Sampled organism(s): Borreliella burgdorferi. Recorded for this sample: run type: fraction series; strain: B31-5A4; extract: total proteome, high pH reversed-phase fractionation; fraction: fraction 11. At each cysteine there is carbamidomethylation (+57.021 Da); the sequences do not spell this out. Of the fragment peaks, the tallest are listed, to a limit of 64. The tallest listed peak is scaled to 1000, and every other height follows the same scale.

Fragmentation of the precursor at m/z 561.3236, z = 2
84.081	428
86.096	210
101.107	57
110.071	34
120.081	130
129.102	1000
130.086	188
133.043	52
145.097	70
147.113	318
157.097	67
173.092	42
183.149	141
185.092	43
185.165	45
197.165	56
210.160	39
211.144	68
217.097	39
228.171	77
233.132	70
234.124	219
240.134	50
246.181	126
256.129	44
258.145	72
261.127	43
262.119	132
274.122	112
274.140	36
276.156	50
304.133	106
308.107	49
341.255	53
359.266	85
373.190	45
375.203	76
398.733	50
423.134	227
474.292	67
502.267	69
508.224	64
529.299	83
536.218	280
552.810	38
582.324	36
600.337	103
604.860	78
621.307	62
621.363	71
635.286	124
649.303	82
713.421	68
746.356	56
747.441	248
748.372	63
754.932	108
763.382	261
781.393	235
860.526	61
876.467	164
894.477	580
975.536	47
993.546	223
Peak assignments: 147.113: y1, 246.181: y2, 359.266: y3, 474.292: y4, 621.363: y5, 781.393: y6, 894.477: y7, 993.546: y8, 228.171: b2, 341.255: b3, 763.382: b6, 876.467: b7, 975.536: b8, 129.102: y1-H2O, 130.086: y1-NH3, 210.160: b2-H2O, 211.144: b2-NH3, 746.356: b6-NH3, 373.190: b6-H2O²⁺, 101.107: a1, 552.810: precursor-NH3²⁺, 423.134: CFD internal, 536.218: ICFD internal, 84.081: immonium K-NH3, 86.096: immonium L/I, 120.081: immonium F, 133.043: immonium C(cam)
Proposed peptide: KVICFDIVK - 0.99
Error: +1.1 ppm
Explained intensity: 64%
Order not fixed by the main ion series: none